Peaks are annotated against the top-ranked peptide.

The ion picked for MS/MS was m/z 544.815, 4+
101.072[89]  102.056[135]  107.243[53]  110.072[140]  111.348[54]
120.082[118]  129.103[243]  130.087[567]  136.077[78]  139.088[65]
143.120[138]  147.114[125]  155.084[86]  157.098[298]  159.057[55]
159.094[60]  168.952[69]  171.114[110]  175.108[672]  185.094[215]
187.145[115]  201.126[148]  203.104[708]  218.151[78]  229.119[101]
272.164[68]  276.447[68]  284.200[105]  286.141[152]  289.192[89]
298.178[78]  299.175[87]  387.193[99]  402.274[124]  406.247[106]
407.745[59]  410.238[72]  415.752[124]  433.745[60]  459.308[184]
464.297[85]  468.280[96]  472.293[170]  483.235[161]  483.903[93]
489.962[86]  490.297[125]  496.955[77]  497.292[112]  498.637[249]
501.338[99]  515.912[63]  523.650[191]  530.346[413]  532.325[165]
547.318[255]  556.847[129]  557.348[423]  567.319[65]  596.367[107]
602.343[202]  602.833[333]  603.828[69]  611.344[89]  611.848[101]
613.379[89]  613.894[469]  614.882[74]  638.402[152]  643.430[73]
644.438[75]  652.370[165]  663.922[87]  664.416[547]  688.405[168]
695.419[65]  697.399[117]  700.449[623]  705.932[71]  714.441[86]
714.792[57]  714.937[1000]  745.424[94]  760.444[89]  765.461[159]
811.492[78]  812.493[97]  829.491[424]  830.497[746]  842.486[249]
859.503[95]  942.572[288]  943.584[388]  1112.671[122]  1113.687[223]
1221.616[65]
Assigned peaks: 147.114 is y1, 218.151 is y2, 289.192 is y3, 402.274 is y4, 501.338 is y5, 638.402 is y6, 490.297 is y9^2, 547.318 is y11^2, 611.344 is y12^2, 496.955 is y15^3, 229.119 is b2, 688.405 is b6, 842.486 is b8, 129.103 is y1-H2O, 130.087 is y1-NH3, 272.164 is y3-NH3, 602.833 is y12-NH3^2, 410.238 is b4-H2O, 201.126 is a2, 101.072 is imm(Q), 110.072 is imm(H), 120.082 is imm(F), 497.292 is y15^3+i, 611.848 is y12^2+i
Top hit: IDKAIFPGIQGGPLMHVIAAK, confident, 99%
PTMs: none
Chemical formula: C101H166N26O25S
Calculated mass: 2175.2238 Da
Share of listed intensity explained: 22%
Backbone bonds with an ion: 12 of 20
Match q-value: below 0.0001
Measured neutral mass: 2175.231 Da
Order not shown by the fragments: I1-D2, K3-F6, P7-G8, P13-M15
Apparently also in the isolation window: TTTTLGLIEGLAVRGK [z=3] - 203.104 is b2, 459.308 is y4, 530.346 is y5, 643.430 is y6, 700.449 is y7, 829.491 is y8

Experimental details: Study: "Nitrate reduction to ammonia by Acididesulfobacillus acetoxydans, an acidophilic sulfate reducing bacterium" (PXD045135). The sample was obtained from Acididesulfobacillus acetoxydans. Conditions of this sample: strain: DSM 29876; material: cells; medium: anoxic basal medium with glycerol and yeast extract; time: mid-exponential phase; treatment: sulfate as electron acceptor (20 mM sulfate). Digestion of the proteins employed trypsin. Instrument: Orbitrap Exploris 480; fragmentation: HCD.